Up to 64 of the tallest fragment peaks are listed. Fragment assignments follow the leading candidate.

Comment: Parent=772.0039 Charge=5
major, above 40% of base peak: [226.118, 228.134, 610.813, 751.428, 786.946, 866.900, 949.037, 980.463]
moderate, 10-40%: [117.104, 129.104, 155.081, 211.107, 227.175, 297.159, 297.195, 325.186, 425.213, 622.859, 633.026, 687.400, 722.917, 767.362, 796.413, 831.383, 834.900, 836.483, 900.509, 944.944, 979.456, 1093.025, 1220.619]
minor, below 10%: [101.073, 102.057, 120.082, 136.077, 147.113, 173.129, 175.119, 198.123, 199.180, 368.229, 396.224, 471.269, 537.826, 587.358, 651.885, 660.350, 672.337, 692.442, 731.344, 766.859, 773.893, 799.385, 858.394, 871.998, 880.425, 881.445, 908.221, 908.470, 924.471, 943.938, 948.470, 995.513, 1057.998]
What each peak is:
* 175.119 = y1 +R
* 692.442 = y6
* 537.826 = y9²⁺ +PRE
* 587.358 = y10²⁺ +V
* 651.885 = y11²⁺ +E
* 687.400 = y12²⁺ +A
* 722.917 = y13²⁺ +A
* 751.428 = y14²⁺ +G
* 786.946 = y15²⁺ +A
* 836.483 = y16²⁺ +V
* 871.998 = y17²⁺ +A
* 900.509 = y18²⁺ +G
* 949.037 = y19²⁺ +P
* 633.026 = y19³⁺
* 228.134 = b2 +VQ
* 325.186 = b3 +P
* 880.425 = b17²⁺
* 944.944 = b18²⁺ +E
* 980.463 = b19²⁺ +A
* 1093.025 = b22²⁺ +PGA
* 368.229 = y3-NH3
* 211.107 = b2-NH3
* 297.195 = a3
* 155.081 = int. PG
* 198.123 = int. QP-CO
* 199.180 = int. IL-CO
* 226.118 = int. QP
* 227.175 = int. IL
* 396.224 = int. PGAVA
* 672.337 = int. PVKEM(+15.99)A
Peptide call: VQPPGPVKEM(+15.99)AHGSQEAEAPGAVAGAAEVPREPPILPR, probability 90%
PTMs: oxidation on M10 | Elemental formula: C168H271N49O53S | Theoretical neutral mass: 3854.9738 Da | Explained intensity: 62% | Cleavages seen: 17 of 37 | Taxon: Homo sapiens | Residues the ladder does not order: V1-Q2, P4-A17, P30-E32, P33-P37

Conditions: Species of origin: Homo sapiens. Experimental condition: strain: primary erythroid progenitor (CFU-E) cells; material: whole cell lysate; clinical group: healthy donor; treatment: unstimulated, growth factor deprived; method: label-free LC-MS/MS, Q Exactive. The protein sample was treated with trypsin for digestion. The fragments were produced by HCD.